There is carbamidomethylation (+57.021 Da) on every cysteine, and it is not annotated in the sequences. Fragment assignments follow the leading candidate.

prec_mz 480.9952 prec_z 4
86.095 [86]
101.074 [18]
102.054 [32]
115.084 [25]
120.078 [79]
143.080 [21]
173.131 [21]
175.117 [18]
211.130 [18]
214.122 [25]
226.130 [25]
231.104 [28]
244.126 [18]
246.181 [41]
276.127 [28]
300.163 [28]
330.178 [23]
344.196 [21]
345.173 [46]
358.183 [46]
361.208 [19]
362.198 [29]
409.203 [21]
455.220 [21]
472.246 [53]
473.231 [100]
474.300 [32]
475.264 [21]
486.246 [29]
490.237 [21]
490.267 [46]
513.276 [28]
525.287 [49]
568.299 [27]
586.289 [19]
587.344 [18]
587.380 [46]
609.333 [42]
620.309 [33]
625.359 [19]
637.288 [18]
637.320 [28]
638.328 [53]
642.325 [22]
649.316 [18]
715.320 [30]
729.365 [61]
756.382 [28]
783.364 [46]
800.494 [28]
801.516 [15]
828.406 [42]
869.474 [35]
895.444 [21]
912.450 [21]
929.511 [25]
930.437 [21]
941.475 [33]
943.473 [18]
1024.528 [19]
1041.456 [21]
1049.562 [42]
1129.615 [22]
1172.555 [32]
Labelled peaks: 86.095 = immonium L/I, 102.054 = immonium E, 120.078 = immonium F, 344.196 = y3-H2O, 345.173 = y3-NH3, 362.198 = y3, 472.246 = y4-H2O, 473.231 = y4-NH3, 490.267 = y4, 513.276 = b4, 586.289 = b9++, 620.309 = y5-NH3, 637.320 = y5, 642.325 = b5, 828.406 = b6, 895.444 = y14-H2O++, 941.475 = b7, 1024.528 = b8-H2O
Peptide matches:
1. LQDREWLTELFQQSK 99%
Order taken from the database: L1-R4, T8-E9, Q13-K15

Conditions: organism=Homo sapiens. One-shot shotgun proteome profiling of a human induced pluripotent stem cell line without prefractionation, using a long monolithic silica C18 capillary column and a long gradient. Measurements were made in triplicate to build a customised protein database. Recorded for this sample: strain: 201B7 induced pluripotent stem cell line (passage 32); material: cell lysate tryptic digest. Protease used: trypsin. The instrument used was TripleTOF 5600.